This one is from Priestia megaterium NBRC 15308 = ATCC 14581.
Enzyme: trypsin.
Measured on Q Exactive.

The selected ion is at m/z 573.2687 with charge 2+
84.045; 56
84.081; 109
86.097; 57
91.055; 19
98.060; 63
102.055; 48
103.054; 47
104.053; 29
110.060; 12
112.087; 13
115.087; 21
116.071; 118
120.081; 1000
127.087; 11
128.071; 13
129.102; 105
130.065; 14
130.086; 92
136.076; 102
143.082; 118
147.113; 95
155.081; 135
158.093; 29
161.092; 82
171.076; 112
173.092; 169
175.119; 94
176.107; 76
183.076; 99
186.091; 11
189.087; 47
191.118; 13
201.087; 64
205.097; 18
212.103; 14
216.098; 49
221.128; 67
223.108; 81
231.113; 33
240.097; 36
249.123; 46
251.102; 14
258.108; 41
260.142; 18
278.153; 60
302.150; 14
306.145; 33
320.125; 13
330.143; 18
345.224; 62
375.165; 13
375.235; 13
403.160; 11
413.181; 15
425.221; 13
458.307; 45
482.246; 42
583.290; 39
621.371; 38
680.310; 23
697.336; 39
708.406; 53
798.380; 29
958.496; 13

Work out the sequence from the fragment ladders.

The precursor m/z of 573.2687 at charge 2+ translates to a neutral mass of 1144.523 Da.

y ions: C-terminus first, starting mass water plus a proton (19.018):
y1 147.113: +128.095 = K
y2 278.153: +131.040 = M
y3 425.221: +147.068 = F
y4 482.246: +57.025 = G
y5 583.290: +101.044 = T
y6 697.336: +114.046 = N
y7 798.380: +101.044 = T
What remains between the final y ion and the whole peptide (MH+)? 347.15 = a gap of unknown composition

Combined: [gap 347.15]TNTGFMK. These steps give only the mass of each gap.

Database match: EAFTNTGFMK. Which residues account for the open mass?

EAF weighs 347.148, for the gap of 347.15.
Calculated mass 1144.522 Da; observed 1144.523 Da.

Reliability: 99%
Peaks accounted for: 147.113 = y1, 278.153 = y2, 425.221 = y3, 482.246 = y4, 583.290 = y5, 697.336 = y6, 798.380 = y7, 201.087 = b2, 129.102 = y1-H2O, 130.086 = y1-NH3, 260.142 = y2-H2O, 680.310 = y6-NH3, 183.076 = b2-H2O, 330.143 = b3-H2O, 102.055 = a1, 173.092 = a2, 205.097 = int. GF, 216.098 = int. TN, 221.128 = int. FT-CO, 231.113 = int. FT-H2O, 249.123 = int. FT, 306.145 = int. TGF, 84.045 = imm. E-H2O, 84.081 = imm. K-NH3, 104.053 = imm. M, 120.081 = imm. F
Another precursor seems to contribute: STSYSYIGLR (2+), giving 175.119 = y1, 189.087 = b2, 345.224 = y3, 458.307 = y4, 621.371 = y5, 708.406 = y6, 958.496 = y8